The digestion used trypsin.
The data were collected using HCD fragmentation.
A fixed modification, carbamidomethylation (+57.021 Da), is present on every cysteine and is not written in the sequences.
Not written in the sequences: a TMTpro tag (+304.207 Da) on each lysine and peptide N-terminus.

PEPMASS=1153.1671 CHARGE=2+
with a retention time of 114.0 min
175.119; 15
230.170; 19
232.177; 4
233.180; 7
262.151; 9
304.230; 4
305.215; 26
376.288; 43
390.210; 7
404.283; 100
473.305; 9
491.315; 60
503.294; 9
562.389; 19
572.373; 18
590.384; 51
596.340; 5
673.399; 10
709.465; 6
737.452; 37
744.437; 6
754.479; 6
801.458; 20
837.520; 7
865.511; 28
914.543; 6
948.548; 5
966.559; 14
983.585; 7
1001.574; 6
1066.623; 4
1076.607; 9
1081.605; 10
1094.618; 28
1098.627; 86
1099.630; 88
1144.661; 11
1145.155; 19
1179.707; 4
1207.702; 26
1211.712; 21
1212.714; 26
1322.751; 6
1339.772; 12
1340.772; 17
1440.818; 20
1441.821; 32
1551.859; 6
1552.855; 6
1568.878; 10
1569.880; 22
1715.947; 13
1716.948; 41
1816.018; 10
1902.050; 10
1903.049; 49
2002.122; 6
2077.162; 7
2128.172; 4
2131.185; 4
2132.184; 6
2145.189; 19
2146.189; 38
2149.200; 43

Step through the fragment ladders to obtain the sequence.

Precursor at m/z 1153.1671 and 2+, hence neutral mass 2304.320 Da.

y ladder, read from the C-terminal end, beginning with water plus a proton (19.018):
y1 175.119: +156.101 = R
y2 262.151: +87.032 = S
y3 390.210: +128.059 = Q
y4 503.294: +113.084 = L/I
y6 673.399: +170.105 = a gap consistent with A + V, or G + L/I
y7 744.437: +71.038 = A
y8 801.458: +57.021 = G
y9 914.543: +113.085 = L/I
y10 1001.574: +87.031 = S
y11 1098.627: +97.053 = P
y12 1211.712: +113.085 = L/I
y13 1339.772: +128.060 = Q
y14 1440.818: +101.046 = T
y15 1568.878: +128.060 = Q
y16 1715.947: +147.069 = F
y18 1902.050: +186.103 = a gap consistent with S + V
From the final y ion to the whole peptide (MH+): 403.28 = V with the terminal +304.21

b ions in order from the N-terminus, measured from a proton (1.007):
b1 404.283: +403.276 = V with the terminal +304.21
b2 491.315: +87.032 = S
b3 590.384: +99.069 = V
b4 737.452: +147.068 = F
b5 865.511: +128.059 = Q
b6 966.559: +101.048 = T
b7 1094.618: +128.059 = Q
b8 1207.702: +113.084 = L/I

Result: VSVFQTQLPSLGA[170.105]LQSR, incomplete where a mass is shown. Any L could be I.

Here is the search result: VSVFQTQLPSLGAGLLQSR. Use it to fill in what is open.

The gap of 170.105 is GL, calculated 170.106.
Calculated mass 2304.313 Da; observed 2304.320 Da.

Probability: 0.99
What each peak is: y1 175.119; y2 262.151; intact tag 305.215; a1 376.288; y3 390.210; b1 404.283; b2-H2O 473.305; b2 491.315; y4 503.294; a3 562.389; b3-H2O 572.373; b3 590.384; y6 673.399; b4 737.452; y7 744.437; y8 801.458; a5 837.520; b5 865.511; y9 914.543; b6-H2O 948.548; b6 966.559; y10 1001.574; a7 1066.623; b7-H2O 1076.607; y11-NH3 1081.605; b7 1094.618; y11 1098.627; y11 13C 1099.630; precursor-NH3(2+) 1144.661; precursor-NH3(2+) 13C 1145.155; a8 1179.707; b8 1207.702; y12 1211.712; y12 13C 1212.714; y13-NH3 1322.751; y13 1339.772; y13 13C 1340.772; y14 1440.818; y14 13C 1441.821; y15-NH3 1551.859; y15-NH3 13C 1552.855; y15 1568.878; y16 1715.947; y18 1902.050